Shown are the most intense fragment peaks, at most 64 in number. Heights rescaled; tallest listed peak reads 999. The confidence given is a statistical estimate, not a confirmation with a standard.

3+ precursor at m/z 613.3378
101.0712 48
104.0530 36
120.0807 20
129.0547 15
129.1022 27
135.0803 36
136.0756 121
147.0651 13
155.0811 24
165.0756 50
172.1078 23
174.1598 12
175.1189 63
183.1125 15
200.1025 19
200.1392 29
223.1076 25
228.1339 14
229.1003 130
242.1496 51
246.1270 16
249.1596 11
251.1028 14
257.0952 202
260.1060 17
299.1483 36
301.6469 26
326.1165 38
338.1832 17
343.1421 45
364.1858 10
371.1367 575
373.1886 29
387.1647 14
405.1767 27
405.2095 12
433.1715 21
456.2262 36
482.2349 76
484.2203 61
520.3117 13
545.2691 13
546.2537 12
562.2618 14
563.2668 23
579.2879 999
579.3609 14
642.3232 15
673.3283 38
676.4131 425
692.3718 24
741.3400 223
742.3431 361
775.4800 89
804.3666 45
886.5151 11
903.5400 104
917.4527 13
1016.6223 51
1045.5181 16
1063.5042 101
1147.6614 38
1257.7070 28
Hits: {"QASYLQMLQVPYIKR": 0.99}
Calculated mass: 1836.9920 Da | Precursor error: -0.2 ppm | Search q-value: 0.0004 | Protein: coagulation factor Xa (f10.L, Q6PAG2) | Taxon: Xenopus laevis
Peak annotations:
- a1, 101.07
- immonium M, 104.05
- immonium Y, 136.08
- a2, 172.11
- y1, 175.12
- b2, 200.10
- y3-NH3^2, 200.14
- internal-SYL, 364.19
- internal-LQM, 373.19
- internal-YLQ, 405.21
- b4-NH3, 433.17
- b5-H2O, 545.27
- b5-NH3, 546.25
- y4, 579.36
- b6-H2O, 673.33
- y5, 676.41
- y6, 775.48
- b7-H2O, 804.37
- y7-NH3, 886.52
- y7, 903.54
- b8-H2O, 917.45
- y8, 1016.62
- b9-H2O, 1045.52
- y9, 1147.66

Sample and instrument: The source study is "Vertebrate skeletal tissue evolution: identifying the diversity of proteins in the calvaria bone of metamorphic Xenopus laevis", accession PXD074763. The sample under study is from Xenopus laevis. Experimental condition: material: calvaria bone (frontoparietal); time: stage NF60 (metamorphic tadpole). Protein cleavage by trypsin. Instrument of acquisition: Q Exactive HF-X. Multiply charged fragments may be listed at their singly charged m/z, since the data were charge-deconvoluted.